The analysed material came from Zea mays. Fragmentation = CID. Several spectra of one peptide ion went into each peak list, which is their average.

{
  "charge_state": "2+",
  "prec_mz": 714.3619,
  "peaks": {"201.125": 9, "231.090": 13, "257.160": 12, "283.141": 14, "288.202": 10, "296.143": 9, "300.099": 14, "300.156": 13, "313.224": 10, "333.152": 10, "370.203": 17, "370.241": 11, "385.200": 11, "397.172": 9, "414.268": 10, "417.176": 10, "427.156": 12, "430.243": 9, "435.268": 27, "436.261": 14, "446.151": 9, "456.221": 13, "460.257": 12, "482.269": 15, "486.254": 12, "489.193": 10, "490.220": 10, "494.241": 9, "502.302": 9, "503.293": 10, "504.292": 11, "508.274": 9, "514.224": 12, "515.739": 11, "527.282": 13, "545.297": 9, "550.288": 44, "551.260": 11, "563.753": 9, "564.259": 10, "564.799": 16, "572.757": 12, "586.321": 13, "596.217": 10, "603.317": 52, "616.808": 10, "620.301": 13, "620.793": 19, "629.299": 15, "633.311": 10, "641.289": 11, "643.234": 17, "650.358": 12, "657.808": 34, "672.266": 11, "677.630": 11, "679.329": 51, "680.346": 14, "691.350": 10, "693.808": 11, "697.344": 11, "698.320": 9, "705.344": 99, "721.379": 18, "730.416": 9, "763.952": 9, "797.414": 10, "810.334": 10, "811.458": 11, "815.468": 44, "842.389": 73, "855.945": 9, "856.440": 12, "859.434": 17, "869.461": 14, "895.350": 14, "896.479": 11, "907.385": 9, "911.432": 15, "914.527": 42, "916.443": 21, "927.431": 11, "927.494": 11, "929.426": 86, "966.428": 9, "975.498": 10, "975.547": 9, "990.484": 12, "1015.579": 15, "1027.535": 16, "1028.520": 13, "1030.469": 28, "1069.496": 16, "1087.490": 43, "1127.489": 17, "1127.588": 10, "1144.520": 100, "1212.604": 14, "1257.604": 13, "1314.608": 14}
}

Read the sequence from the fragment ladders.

The precursor appears at m/z 714.3619 with charge 2+; its neutral mass is 1426.709 Da.

Reading from the C-terminal end, the y series starts at water plus a proton (19.018):
y2 288.202: +269.184 = a gap that may be L/I + R (this step gives no order)
y3 435.268: +147.066 = F
y4 550.288: +115.020 = D
y5 679.329: +129.041 = E
y6 842.389: +163.060 = Y
y7 929.426: +87.037 = S
y8 1030.469: +101.043 = T
y9 1087.490: +57.021 = G
y10 1144.520: +57.030 = G
y11 1257.604: +113.084 = L/I
y12 1314.608: +57.004 = G
From the final y ion to the full peptide (MH+): 113.11 = L/I

So far the sequence reads LGLGGTSYEDF(269.184 Da), with masses in place of the unread parts. L is written for L/I.

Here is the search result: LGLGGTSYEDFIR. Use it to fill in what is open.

IR weighs 269.185, for the gap of 269.184.
The peptide's calculated mass is 1426.709 Da.

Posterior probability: 99%
Annotated peaks:
* 288.202 = y(2)
* 435.268 = y(3)
* 456.221 = y(7)-H2O²⁺
* 515.739 = y(8)²⁺
* 550.288 = y(4)
* 563.753 = y(10)-H2O²⁺
* 564.259 = y(10)-NH3²⁺
* 572.757 = y(10)²⁺
* 586.321 = b(7)
* 620.301 = y(11)-H2O²⁺
* 620.793 = y(11)-NH3²⁺
* 629.299 = y(11)²⁺
* 657.808 = y(12)²⁺
* 679.329 = y(5)
* 705.344 = precursor-H2O²⁺
* 842.389 = y(6)
* 911.432 = y(7)-H2O
* 929.426 = y(7)
* 1030.469 = y(8)
* 1069.496 = y(9)-H2O
* 1087.490 = y(9)
* 1127.489 = y(10)-NH3
* 1144.520 = y(10)
* 1257.604 = y(11)
* 1314.608 = y(12)